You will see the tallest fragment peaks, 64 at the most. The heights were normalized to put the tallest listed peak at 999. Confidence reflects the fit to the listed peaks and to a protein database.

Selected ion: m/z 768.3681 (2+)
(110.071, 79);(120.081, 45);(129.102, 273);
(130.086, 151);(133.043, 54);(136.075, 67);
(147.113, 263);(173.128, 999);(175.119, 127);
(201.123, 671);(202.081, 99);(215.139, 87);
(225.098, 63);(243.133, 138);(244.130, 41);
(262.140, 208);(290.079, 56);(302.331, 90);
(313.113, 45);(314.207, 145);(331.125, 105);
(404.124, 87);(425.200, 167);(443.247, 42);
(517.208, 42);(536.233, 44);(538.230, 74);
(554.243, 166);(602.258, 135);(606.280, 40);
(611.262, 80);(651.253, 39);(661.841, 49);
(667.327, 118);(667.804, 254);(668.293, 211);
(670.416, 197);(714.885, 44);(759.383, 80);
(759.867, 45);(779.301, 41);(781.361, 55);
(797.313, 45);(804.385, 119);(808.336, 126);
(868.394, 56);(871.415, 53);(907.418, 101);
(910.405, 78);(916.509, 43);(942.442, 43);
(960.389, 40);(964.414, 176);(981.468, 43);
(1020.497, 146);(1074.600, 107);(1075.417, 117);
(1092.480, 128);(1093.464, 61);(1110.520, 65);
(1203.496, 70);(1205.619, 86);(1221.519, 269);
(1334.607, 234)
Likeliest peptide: SIIEQC[Carbamidomethyl]HIEYDK picked at isotope +1 - probable, 90%
Modified residues: carbamidomethylation on C6 | Calculated monoisotopic mass: 1533.7133 Da | Neutral mass: 1534.722 Da (M+1 peak) | Residues whose order the peaks leave open: S1-I2
Identified fragments: H immonium = 110.071; y(1)-H2O = 129.102; y(1)-NH3 = 130.086; C(cam) immonium = 133.043; Y immonium = 136.075; y(1) = 147.113; a(2) = 173.128; b(2) = 201.123; internal IE-CO = 215.139; internal IE = 243.133; y(2)-H2O = 244.130; y(2) = 262.140; b(3) = 314.207; y(3) = 425.200; b(4) = 443.247; y(4)-H2O = 536.233; y(8)-NH3²⁺ = 538.230; y(4) = 554.243; y(9)-H2O²⁺ = 602.258; y(9)²⁺ = 611.262; y(5) = 667.327; y(10)²⁺ = 667.804; y(6) = 804.385; b(7) = 868.394; y(7) = 964.414; b(8) = 981.468; y(8) = 1092.480; b(9) = 1110.520; y(9)-H2O = 1203.496; y(9) = 1221.519; y(10) = 1334.607

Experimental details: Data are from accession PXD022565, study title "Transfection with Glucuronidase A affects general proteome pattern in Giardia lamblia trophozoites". The sample was prepared from Giardia duodenalis assemblage B. Proteolysis: trypsin. Spectra from Q Exactive HF, fragmentation method HCD.